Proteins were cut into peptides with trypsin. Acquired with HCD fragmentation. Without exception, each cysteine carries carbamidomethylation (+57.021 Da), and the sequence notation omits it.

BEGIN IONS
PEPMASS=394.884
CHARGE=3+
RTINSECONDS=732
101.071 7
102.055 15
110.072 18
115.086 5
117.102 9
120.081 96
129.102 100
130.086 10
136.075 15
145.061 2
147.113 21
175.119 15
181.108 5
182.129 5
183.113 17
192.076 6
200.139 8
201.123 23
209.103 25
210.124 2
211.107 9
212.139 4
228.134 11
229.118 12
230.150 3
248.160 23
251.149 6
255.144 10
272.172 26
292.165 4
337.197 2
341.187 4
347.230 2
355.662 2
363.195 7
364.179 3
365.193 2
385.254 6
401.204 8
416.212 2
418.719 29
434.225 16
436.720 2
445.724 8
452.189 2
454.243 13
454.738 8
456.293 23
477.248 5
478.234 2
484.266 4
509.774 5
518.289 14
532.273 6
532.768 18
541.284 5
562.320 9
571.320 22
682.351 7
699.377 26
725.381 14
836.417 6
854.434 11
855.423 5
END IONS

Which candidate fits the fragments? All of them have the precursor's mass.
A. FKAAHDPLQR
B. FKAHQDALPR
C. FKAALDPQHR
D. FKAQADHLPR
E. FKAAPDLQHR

B, sequence FKAHQDALPR.

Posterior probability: 0.99
Ions assigned:
y1 175.12
y2 272.17
y3 385.25
y4 456.29
y5 571.32
y6 699.38
y7++ 418.72
y8++ 454.24
y9++ 518.29
b4 484.27
b6++ 364.18
y2-NH3 255.14
y6-NH3 682.35
y6-H2O++ 341.19
y8-NH3++ 445.72
y9-NH3++ 509.77
b6-NH3++ 355.66
int(AH-CO) 181.11
int(KA) 200.14
int(AH) 209.10
int(KAH) 337.20
int(AHQD) 452.19
immonium Q 101.07
immonium H 110.07
immonium F 120.08